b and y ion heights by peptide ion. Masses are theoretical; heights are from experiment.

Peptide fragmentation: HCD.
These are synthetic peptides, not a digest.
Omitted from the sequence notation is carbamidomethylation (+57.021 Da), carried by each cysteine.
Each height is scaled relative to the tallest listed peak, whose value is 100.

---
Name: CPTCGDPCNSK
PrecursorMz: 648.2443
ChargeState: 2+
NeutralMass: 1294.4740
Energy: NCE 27
mz: [258.091,359.138,469.179,519.703,568.229,605.271,691.217,777.320,937.350,1038.398]
i: [9,14,10,14,52,100,48,36,31,11]
label: ["b(2)","b(3)","y(8)++","y(9)++","y(10)++","y(5)","b(6)","y(7)","y(8)","y(9)"]

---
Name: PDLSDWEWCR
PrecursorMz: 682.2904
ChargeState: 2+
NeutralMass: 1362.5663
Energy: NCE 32
mz: [175.119,213.087,326.171,335.150,413.203,521.229,528.230,650.271,714.309,836.351,843.352,951.378,1029.431,1038.410,1151.494,1266.521]
i: [10,100,21,10,6,27,11,23,2,69,2,36,1,76,49,53]
label: ["y(1)","b(2)","b(3)","y(2)","b(4)","y(3)","b(5)","y(4)","b(6)","y(5)","b(7)","y(6)","b(8)","y(7)","y(8)","y(9)"]

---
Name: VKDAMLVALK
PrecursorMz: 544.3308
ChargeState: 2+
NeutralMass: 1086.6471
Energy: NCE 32
mz: [147.113,228.171,260.197,329.683,331.234,343.198,379.217,414.235,414.736,430.302,494.797,543.386,545.275,658.359,674.427,745.464,757.428,828.465,860.491,941.549,988.586]
i: [19,21,11,1,21,9,1,2,1,10,71,10,2,6,11,20,3,5,100,2,6]
label: ["y(1)","b(2)","y(2)","b(6)++","y(3)","b(3)","b(7)++","b(4)","b(8)++","y(4)","y(9)++","y(5)","b(5)","b(6)","y(6)","y(7)","b(7)","b(8)","y(8)","b(9)","y(9)"]

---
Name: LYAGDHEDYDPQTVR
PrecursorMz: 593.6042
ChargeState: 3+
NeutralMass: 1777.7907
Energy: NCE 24
mz: [175.119,252.150,274.187,277.155,300.677,329.153,348.192,358.190,375.235,393.674,439.722,451.188,503.294,520.240,532.720,561.757,590.233,600.346,630.286,638.759,657.299,687.800,702.789,715.373,716.310,751.829,786.342,833.361,878.437,901.369,993.464,1064.432,1122.506,1179.459]
i: [1,1,1,17,17,1,2,1,3,1,1,1,2,1,1,1,7,26,3,1,1,1,1,3,10,100,1,27,2,1,2,1,1,6]
label: ["y(1)","y(4)++","y(2)","b(2)","y(5)++","b(6)++","b(3)","y(6)++","y(3)","b(7)++","y(7)++","b(8)++","y(4)","b(5)","b(9)++","y(9)++","b(10)++","y(5)","y(10)++","b(11)++","b(6)","y(11)++","b(12)++","y(6)","y(12)++","y(13)++","b(7)","y(14)++","y(7)","b(8)","y(8)","b(9)","y(9)","b(10)"]

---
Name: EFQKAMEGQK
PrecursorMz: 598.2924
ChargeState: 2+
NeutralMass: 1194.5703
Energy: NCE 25
mz: [147.113,277.118,332.193,405.177,460.237,461.235,533.272,533.771,592.276,604.309,663.313,735.349,791.408,864.392,919.467,1049.472]
i: [43,14,40,20,36,22,15,50,41,11,100,14,61,22,35,17]
label: ["y(1)","b(2)","y(3)","b(3)","y(8)++","y(4)","b(4)","y(9)++","y(5)","b(5)","y(6)","b(6)","y(7)","b(7)","y(8)","b(9)"]

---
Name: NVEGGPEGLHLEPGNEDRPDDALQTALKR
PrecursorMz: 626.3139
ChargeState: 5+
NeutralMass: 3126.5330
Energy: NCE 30
mz: [175.119,214.119,244.171,294.695,303.214,339.201,343.161,358.724,415.266,416.298,450.785,461.928,487.335,500.271,543.285,588.383,600.306,614.338,632.657,675.671,693.836,713.366,716.441,749.902,759.052,815.754,891.119,899.956,910.126,929.134,948.482,950.943,1013.003]
i: [28,100,13,19,9,5,20,17,9,24,9,9,38,11,3,92,4,7,67,5,4,9,48,8,32,19,10,8,17,12,37,8,10]
label: ["y(1)","b(2)","y(4)++","y(5)++","y(2)","y(9)+++","b(3)","y(6)++","y(7)++","y(3)","y(8)++","y(12)+++","y(4)","y(13)+++","y(14)+++","y(5)","y(16)+++","y(11)++","y(17)+++","y(18)+++","b(14)++","y(19)+++","y(6)","y(13)++","y(20)+++","y(22)+++","y(24)+++","y(16)++","y(25)+++","y(26)+++","y(17)++","b(18)++","y(18)++"]